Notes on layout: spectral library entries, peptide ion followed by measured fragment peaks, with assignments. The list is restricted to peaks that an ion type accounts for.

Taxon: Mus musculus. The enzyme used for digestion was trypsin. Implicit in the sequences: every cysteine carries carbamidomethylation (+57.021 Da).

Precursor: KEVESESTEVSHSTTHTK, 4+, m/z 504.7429
102.055[91] (immonium E)
110.071[46] (immonium H)
129.102[100] (y1-H2O)
130.087[14] (y1-NH3)
147.112[33] (y1)
161.092[11] (internal ST-CO)
171.076[18] (internal ST-H2O)
189.086[20] (internal ST)
199.070[24] (internal ES-H2O)
201.123[17] (internal EV-CO)
217.081[21] (internal ES)
225.098[12] (internal SH)
229.118[14] (internal EV)
231.098[18] (internal TE)
240.135[14] (b2-H2O)
248.160[30] (y2)
258.145[15] (b2)
357.213[24] (b3)
406.207[14] (y7^2)
449.722[33] (y8^2)
468.245[14] (b4-H2O)
486.259[42] (b4)
490.252[12] (y9-H2O^2)
499.256[30] (y9^2)
554.771[36] (y10-H2O^2)
555.278[43] (b5-H2O)
563.777[39] (y10^2)
573.287[29] (b5)
605.292[16] (y11-H2O^2)
614.301[47] (y11^2)
657.816[43] (y12^2)
674.341[36] (y6)
702.332[28] (b6)
771.344[12] (b7-H2O)
811.404[19] (y7)
898.432[30] (y8)
Estimated probability: 99%

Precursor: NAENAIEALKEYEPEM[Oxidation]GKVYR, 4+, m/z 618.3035
102.055[60] (immonium E)
136.076[58] (immonium Y)
158.092[100] (a2)
175.119[42] (y1)
186.087[60] (b2)
297.119[18] (b3-H2O)
314.170[16] (internal AIE)
315.129[40] (b3)
466.257[24] (y8-CH4SO^2)
498.252[81] (y8^2)
622.370[20] (y5)
657.669[19] (y16^3)
708.827[17] (y11^2)
740.875[17] (y12-CH4SO^2)
772.876[21] (y12^2)
864.926[21] (y14^2)
926.472[55] (b9)
929.463[30] (y15^2)
931.499[31] (y8-CH4SO)
995.495[52] (y8)
Estimated probability: 99%

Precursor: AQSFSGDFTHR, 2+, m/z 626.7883
101.071[4] (immonium Q)
110.072[15] (immonium H)
120.081[18] (immonium F)
158.092[5] (y1-NH3)
175.119[28] (y1)
183.077[32] (b2-NH3)
200.103[53] (b2)
207.113[15] (internal SF-CO)
216.097[5] (internal QS)
235.106[4] (internal SF)
269.126[16] (b3-H2O)
270.108[5] (b3-NH3)
287.135[13] (b3)
295.151[4] (y2-NH3)
312.177[8] (y2)
410.188[4] (y7^2)
413.227[9] (y3)
518.236[4] (y9-H2O^2)
560.294[31] (y4)
582.262[9] (y10-H2O^2)
675.322[4] (y5)
732.340[25] (y6)
819.374[56] (y7)
966.439[33] (y8)
1035.459[5] (y9-H2O)
1036.449[6] (y9-NH3)
1053.473[100] (y9)
Estimated probability: 99%

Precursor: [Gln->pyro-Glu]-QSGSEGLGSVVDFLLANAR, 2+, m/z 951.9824
120.081[33] (immonium F)
171.113[10] (internal GL)
175.119[28] (y1)
181.060[8] (b2-H2O)
187.071[8] (internal EG)
199.071[39] (b2)
238.082[8] (b3-H2O)
246.156[24] (y2)
256.093[18] (b3)
274.103[14] (internal GSE)
315.129[11] (a4)
325.114[25] (b4-H2O)
331.125[12] (internal GSEG)
343.125[37] (b4)
360.198[31] (y3)
431.236[57] (y4)
454.155[30] (b5-H2O)
472.167[18] (b5)
511.178[72] (b6-H2O)
529.189[100] (b6)
544.321[51] (y5)
624.266[11] (b7-H2O)
642.270[42] (b7)
657.399[24] (y6)
681.286[15] (b8-H2O)
699.287[23] (b8)
768.315[12] (b9-H2O)
804.473[50] (y7)
867.384[13] (b10-H2O)
919.500[59] (y8)
1018.567[77] (y9)
1117.643[34] (y10)
1204.666[32] (y11)
1261.689[100] (y12)
1374.771[9] (y13)
1375.765[12] (y13 13C)
Estimated probability: 99%

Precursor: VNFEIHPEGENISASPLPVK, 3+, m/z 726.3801
110.072[40] (immonium H)
120.081[35] (immonium F)
129.102[30] (y1-H2O)
130.086[15] (y1-NH3)
147.113[37] (y1)
169.133[14] (internal PV-CO)
183.149[16] (internal PL-CO)
186.124[18] (a2)
197.092[21] (b2-NH3)
197.128[14] (internal PV)
201.123[12] (internal IS)
211.143[15] (internal PL)
214.118[65] (b2)
343.234[100] (y3)
503.249[9] (b9-H2O^2)
553.371[34] (y5)
640.401[34] (y6)
711.444[35] (y7)
740.374[17] (b6)
779.402[9] (y15-NH3^2)
787.914[12] (y15^2)
798.471[99] (y8)
911.551[10] (y9)
982.507[28] (y18^2)
1005.481[17] (b9-H2O)
1039.533[14] (y19^2)
1152.534[12] (b10)
1249.545[13] (b11-NH3)
1266.577[34] (b11)
1437.757[34] (y14)
Estimated probability: 99%